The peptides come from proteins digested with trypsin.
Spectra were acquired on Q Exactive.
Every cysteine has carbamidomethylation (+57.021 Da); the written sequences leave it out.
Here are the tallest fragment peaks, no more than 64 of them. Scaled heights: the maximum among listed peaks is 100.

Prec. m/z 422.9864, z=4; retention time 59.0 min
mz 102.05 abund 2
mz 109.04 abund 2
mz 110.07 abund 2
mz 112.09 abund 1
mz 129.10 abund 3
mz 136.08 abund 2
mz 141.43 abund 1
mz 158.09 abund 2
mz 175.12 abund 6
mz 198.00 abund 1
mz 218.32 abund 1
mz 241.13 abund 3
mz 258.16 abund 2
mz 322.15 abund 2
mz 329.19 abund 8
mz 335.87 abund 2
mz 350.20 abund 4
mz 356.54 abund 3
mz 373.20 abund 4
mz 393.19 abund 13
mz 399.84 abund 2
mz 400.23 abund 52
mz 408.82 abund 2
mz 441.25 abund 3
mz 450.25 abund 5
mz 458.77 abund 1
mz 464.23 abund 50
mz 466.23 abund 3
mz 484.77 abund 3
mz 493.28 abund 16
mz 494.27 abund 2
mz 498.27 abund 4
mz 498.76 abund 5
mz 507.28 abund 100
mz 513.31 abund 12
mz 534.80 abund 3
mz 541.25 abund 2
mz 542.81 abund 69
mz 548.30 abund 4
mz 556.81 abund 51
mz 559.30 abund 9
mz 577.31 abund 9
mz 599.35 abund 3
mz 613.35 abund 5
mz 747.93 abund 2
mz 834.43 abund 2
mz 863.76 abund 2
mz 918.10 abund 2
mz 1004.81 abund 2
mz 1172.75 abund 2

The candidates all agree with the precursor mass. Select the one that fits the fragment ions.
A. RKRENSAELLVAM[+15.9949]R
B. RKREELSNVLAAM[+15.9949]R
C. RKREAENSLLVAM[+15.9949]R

RKREELSNVLAAM[+15.9949]R, choice B. Match counts for b and y ions: 4 for A, 10 for B and 4 for C.

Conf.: confident
Ion assignments: 102.05 is imm E, 112.09 is imm R-NH3, 158.09 is y1-NH3, 175.12 is y1, 258.16 is y2-CH4SO, 322.15 is y2, 329.19 is y3-CH4SO, 350.20 is b5++, 393.19 is y3, 400.23 is y4-CH4SO, 441.25 is b7-H2O++, 450.25 is b7++, 464.23 is y4, 498.27 is b8-H2O++, 498.76 is b8-NH3++, 507.28 is b8++, 513.31 is y5-CH4SO, 548.30 is b9-NH3++, 556.81 is b9++, 577.31 is y5, 613.35 is b10++